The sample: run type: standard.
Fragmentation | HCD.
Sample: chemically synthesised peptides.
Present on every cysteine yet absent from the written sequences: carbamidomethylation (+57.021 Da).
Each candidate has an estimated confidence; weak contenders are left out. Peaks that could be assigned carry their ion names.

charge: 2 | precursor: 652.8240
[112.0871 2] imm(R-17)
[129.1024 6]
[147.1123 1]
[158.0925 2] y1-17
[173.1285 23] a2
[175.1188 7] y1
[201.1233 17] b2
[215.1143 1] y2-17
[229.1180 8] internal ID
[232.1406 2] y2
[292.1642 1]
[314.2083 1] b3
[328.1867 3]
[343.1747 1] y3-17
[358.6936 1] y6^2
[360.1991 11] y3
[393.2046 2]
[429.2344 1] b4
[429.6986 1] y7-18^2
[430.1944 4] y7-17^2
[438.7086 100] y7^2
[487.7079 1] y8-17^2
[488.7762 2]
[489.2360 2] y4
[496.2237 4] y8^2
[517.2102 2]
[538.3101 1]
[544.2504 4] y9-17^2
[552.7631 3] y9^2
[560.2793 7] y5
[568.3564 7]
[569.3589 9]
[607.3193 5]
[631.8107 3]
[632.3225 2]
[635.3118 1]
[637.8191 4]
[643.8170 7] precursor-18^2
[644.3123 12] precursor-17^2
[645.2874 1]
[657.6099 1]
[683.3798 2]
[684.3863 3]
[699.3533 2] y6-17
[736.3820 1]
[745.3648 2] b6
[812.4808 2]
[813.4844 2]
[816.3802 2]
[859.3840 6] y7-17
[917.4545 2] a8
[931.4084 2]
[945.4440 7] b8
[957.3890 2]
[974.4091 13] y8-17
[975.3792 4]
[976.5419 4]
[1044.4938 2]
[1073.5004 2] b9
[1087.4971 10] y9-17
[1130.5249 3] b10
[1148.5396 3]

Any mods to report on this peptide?
Negative.

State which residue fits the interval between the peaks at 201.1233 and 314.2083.
It works out to 113.0850, which fits leucine or isoleucine (L/I) (residue mass 113.0841).

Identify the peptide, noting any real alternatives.
SIIDCRAEQGR (very high, 99%)